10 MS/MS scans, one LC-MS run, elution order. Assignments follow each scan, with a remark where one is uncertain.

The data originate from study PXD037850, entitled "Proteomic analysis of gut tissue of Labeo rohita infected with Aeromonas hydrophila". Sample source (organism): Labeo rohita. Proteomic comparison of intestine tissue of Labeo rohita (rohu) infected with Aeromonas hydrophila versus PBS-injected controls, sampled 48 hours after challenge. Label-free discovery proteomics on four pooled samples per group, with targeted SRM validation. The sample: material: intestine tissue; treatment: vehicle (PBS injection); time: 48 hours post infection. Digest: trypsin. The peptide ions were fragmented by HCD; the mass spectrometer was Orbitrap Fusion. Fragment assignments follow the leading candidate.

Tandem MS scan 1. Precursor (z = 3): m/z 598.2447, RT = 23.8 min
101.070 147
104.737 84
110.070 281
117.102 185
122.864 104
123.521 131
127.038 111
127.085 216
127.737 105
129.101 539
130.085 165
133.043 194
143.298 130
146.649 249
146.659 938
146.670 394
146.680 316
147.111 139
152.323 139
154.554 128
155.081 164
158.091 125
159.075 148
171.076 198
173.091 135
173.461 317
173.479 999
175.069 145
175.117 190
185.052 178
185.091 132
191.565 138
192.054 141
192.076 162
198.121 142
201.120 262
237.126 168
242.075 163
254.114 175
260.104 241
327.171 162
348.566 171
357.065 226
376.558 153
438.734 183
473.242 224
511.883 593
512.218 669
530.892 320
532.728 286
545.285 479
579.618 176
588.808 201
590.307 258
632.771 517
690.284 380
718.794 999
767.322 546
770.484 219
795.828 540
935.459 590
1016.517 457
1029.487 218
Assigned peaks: 718.794 y13 2+ | 512.218 y14 3+ isotope | 511.883 y14 3+ | 767.322 y14 2+ | 795.828 y15 2+ | 632.771 y11 2+ | 690.284 y12 2+ | 530.892 y15 3+ | 532.728 y9 2+ | 175.117 y1 | 242.075 b3-H2O | 175.069 a2 | 158.091 y1-NH3
Interpretation: DSGPGDAEERESEGSDR
Posterior probability: 0.90
Alternatives: none
Mods: none

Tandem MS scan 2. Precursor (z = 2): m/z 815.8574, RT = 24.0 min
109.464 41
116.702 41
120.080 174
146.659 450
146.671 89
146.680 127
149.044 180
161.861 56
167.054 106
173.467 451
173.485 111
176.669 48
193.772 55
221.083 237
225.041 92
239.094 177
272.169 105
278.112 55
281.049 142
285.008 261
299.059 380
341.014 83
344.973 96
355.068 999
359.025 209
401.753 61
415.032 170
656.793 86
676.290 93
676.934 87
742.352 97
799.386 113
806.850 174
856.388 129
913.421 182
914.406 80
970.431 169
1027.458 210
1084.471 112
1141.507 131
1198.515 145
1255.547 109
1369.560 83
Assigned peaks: none
Interpretation: unassigned

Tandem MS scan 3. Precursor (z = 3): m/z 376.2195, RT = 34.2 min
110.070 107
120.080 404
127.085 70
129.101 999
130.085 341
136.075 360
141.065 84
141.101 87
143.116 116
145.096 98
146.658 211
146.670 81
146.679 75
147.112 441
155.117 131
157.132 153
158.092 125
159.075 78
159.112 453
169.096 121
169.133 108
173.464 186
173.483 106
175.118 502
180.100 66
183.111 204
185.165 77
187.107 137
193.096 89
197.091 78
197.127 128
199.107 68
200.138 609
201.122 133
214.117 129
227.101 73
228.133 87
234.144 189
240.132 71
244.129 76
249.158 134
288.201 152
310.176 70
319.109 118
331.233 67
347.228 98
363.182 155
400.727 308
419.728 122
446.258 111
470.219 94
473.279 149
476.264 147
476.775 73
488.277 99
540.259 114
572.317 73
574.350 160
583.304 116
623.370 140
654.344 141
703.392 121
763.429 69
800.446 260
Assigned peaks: 129.101 y1-H2O | 200.138 y2-H2O | 147.112 y1 | 130.085 y1-NH3 | 400.727 y7 2+ | 800.446 y7 | 574.350 y5 | 654.344 PEKDLA internal | 201.122 y2-NH3 | 214.117 b2 | 703.392 y6 | 583.304 PEKDL internal | 446.258 y4 | 470.219 PEKD internal | 197.091 b2-NH3 | 310.176 b3-NH3 | 331.233 y3
Interpretation: VNLPEKDLAK
Posterior probability: 0.99
Alternatives: none
Mods: none

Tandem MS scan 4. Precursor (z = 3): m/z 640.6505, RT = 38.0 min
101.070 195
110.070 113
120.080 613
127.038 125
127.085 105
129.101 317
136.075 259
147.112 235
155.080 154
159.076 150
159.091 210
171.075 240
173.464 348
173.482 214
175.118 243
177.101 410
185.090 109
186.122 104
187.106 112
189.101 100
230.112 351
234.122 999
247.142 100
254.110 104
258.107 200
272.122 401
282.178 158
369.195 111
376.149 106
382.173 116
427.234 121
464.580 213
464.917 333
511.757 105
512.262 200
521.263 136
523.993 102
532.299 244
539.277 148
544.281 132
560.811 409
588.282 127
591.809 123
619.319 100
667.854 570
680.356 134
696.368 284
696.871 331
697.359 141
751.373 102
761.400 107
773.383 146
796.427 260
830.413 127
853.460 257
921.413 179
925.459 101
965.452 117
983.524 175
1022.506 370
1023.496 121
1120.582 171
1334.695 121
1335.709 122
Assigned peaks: none
Interpretation: no peptide assigned

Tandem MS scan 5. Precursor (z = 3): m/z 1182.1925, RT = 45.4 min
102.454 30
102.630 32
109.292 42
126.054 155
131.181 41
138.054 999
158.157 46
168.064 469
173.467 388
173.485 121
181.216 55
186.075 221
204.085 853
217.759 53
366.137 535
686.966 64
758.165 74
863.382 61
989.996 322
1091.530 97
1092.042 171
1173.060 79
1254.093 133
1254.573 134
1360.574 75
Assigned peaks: none
Interpretation: no reliable match

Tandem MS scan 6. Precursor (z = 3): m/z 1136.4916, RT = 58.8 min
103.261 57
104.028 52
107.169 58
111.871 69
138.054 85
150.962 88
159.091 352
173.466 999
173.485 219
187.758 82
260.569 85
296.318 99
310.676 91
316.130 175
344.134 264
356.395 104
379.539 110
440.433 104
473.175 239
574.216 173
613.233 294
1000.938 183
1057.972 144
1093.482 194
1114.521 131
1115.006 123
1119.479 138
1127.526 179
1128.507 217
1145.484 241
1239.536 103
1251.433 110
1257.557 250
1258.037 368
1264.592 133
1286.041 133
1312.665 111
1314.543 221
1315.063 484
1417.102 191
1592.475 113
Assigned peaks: none
Interpretation: no confident match

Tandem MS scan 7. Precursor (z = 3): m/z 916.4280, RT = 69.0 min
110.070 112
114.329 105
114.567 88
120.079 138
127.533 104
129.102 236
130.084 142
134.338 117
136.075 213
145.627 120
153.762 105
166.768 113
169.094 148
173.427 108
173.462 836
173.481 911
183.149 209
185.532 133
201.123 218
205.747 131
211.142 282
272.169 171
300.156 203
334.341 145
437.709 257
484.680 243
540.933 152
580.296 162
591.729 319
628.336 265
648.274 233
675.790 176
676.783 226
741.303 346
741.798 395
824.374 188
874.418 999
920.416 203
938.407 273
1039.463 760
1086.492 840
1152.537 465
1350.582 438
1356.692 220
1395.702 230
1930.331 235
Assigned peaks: none
Interpretation: unidentified

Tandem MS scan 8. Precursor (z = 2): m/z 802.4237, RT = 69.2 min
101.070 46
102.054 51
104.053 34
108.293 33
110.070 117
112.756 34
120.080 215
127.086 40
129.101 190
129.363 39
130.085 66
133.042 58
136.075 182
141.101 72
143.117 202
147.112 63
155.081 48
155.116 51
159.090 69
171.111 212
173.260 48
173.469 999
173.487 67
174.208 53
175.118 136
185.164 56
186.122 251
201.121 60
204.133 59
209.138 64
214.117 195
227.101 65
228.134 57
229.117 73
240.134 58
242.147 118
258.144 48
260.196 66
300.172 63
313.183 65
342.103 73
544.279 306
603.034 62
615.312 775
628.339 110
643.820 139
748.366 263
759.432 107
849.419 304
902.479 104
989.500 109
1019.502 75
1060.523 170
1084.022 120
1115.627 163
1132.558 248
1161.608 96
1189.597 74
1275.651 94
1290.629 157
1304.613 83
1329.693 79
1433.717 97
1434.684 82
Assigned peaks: 171.111 b2 | 143.117 a2 | 129.101 y1-H2O | 1115.627 y10 | 242.147 b3 | 1433.717 y13 | 1275.651 y11 | 130.085 y1-NH3 | 260.196 y2 | 147.112 y1 | 133.042 Imm-C(cam) | 102.054 Imm-E | 101.070 Imm-Q
Interpretation: AVASC[+57.0215]SEEAVQVLLK
Posterior probability: 0.85
Alternatives: none
Mods: carbamidomethylation on C5

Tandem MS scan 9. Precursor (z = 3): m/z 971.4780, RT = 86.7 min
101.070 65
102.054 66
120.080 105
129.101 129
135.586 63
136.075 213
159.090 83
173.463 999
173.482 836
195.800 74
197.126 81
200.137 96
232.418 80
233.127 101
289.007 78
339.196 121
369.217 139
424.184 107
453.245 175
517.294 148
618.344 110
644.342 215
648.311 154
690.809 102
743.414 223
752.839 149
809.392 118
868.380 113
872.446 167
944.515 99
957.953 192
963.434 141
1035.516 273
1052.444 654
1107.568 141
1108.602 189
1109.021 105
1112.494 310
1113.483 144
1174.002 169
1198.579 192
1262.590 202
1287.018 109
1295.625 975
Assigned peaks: 1295.625 y11 | 1052.444 b9 | 1035.516 y9 | 743.414 y7 | 644.342 y6 | 136.075 Imm-Y | 1262.590 b11 | 1198.579 y10 | 453.245 PLQN internal | 872.446 y8 | 648.311 y11 2+ | 752.839 b13 2+ | 809.392 b14 2+ | 424.184 PYY internal | 102.054 Imm-E | 101.070 Imm-Q
Interpretation: IEDDDDHIVPLQNLPYYEVGNLNAR
Posterior probability: 0.90
Alternatives: none
Mods: none

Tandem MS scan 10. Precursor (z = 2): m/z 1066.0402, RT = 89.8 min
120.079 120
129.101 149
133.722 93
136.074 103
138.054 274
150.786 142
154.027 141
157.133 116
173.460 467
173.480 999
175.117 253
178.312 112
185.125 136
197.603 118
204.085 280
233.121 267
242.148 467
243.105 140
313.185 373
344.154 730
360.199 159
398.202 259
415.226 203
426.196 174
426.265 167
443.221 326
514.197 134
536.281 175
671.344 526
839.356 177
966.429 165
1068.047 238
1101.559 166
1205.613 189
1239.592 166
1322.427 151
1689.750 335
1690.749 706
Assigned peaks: none
Interpretation: unassigned